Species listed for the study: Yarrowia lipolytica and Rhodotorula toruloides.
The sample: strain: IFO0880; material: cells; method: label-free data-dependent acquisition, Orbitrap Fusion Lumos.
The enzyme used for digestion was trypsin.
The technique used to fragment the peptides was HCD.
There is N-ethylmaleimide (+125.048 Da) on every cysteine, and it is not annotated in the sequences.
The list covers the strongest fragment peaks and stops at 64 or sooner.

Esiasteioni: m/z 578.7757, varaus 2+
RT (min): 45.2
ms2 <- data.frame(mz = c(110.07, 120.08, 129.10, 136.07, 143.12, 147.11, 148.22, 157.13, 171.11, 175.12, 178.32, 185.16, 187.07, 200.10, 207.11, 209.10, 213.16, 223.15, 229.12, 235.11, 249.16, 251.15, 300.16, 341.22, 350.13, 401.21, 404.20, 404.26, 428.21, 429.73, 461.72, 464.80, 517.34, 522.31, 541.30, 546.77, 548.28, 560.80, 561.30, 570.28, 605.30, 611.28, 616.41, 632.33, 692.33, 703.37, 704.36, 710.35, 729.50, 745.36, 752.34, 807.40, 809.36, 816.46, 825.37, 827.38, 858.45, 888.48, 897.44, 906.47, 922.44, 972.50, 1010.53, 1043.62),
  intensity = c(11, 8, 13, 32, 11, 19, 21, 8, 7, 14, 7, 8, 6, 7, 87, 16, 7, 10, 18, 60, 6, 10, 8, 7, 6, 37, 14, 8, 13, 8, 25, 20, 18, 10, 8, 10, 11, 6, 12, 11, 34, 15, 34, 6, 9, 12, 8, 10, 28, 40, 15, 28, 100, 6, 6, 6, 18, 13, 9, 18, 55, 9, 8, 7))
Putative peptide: AYIGM[Oxidation]GFPER (prob. 99%)
Error: -1.2 ppm; Bonds covered: 7 of 9; Neutral mass: 1155.537 Da; Order not fixed by the main ion series: A1-Y2, P8-E9
Peaks accounted for: {"Imm-F": 120.08, "Imm-Y": 136.07, "internal IG-CO": 143.12, "internal IG": 171.11, "y1": 175.12, "a2": 207.11, "b2": 235.11, "y3": 401.21, "y8-CH4SO(2+)": 429.73, "y8(2+)": 461.72, "y4": 548.28, "y5": 605.30, "y7-CH4SO": 745.36, "y6": 752.34, "y7": 809.36, "y8-CH4SO": 858.45, "y8": 922.44}